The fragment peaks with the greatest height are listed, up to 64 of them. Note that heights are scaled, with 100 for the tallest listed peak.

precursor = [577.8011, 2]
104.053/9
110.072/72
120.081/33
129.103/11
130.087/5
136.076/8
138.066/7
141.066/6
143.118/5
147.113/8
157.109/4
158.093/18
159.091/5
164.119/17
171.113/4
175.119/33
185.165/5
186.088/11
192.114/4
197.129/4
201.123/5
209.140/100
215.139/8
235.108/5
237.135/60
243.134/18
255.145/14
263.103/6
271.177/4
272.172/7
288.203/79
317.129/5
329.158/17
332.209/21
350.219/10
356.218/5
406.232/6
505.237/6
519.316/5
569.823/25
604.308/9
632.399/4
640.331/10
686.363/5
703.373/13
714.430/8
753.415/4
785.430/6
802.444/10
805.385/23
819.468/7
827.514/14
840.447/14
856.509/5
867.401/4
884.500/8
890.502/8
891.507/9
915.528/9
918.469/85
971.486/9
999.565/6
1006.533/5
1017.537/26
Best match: HVISWEDLR, 99%
Mods: none
Molecular formula: C52H79N15O15
Error: -0.3 ppm
Intensity explained: 56%
Bonds covered: 5 of 8
From protein: TGF-beta receptor type-2 (TGFBR2, P37173)
Protein's organism: Homo sapiens
Observed mass: 1153.588 Da
Marked peaks: 175.12 y1, 288.20 y2, 805.39 y6, 918.47 y7, 1017.54 y8, 237.14 b2, 350.22 b3, 867.40 b7, 157.11 y1-H2O, 158.09 y1-NH3, 271.18 y2-NH3, 332.21 b3-H2O, 209.14 a2, 201.12 int IS, 110.07 H immonium, 159.09 W immonium

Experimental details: The biological source of the sample is Homo sapiens. Sample conditions: material: kidney tissue; method: LC-MS/MS, Q Exactive HF. Proteolysis was carried out with trypsin. The technique used to fragment the peptides was HCD.